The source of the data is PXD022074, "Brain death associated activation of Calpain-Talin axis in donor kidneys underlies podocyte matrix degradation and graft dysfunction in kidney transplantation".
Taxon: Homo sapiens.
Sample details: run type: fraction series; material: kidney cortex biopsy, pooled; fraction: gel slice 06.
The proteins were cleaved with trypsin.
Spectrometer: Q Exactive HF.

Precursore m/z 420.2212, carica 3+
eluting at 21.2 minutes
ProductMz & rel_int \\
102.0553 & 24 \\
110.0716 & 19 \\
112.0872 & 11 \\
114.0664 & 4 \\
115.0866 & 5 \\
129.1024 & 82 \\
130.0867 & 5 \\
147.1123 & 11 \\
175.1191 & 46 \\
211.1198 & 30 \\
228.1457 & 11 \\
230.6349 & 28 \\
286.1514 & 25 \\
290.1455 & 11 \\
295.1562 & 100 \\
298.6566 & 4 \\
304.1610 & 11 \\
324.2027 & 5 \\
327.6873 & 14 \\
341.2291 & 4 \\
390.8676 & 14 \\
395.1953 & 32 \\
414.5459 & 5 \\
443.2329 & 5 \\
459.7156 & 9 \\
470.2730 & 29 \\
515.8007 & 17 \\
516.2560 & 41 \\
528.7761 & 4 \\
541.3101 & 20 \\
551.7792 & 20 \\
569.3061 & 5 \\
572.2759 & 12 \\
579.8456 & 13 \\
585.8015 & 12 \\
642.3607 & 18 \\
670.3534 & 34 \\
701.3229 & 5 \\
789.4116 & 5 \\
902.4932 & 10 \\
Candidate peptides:
1. ARLEAEERER | 0.99
Precursor mass error: -0.6 ppm; Backbone bonds with an ion: 8 of 9; From protein: Caldesmon (CALD1, Q05682); Organism: Homo sapiens; Precursor neutral mass: 1257.642 Da
Labelled peaks: 295.1562 -> y4^2+, 175.1191 -> y1, 516.2560 -> y8^2+, 670.3534 -> b6, 395.1953 -> y6^2+, 211.1198 -> b2-17, 470.2730 -> b4, 230.6349 -> y3^2+, 286.1514 -> y2-18, 102.0553 -> imm. E, 541.3101 -> b5, 642.3607 -> a6, 572.2759 -> y4-17, 585.8015 -> y9-17^2+, 228.1457 -> b2, 304.1610 -> y2, 112.0872 -> imm. R-17, 459.7156 -> y7^2+, 414.5459 -> precursor-17^3+, 443.2329 -> y3-17, 701.3229 -> y5-17, 324.2027 -> b3-17, 341.2291 -> b3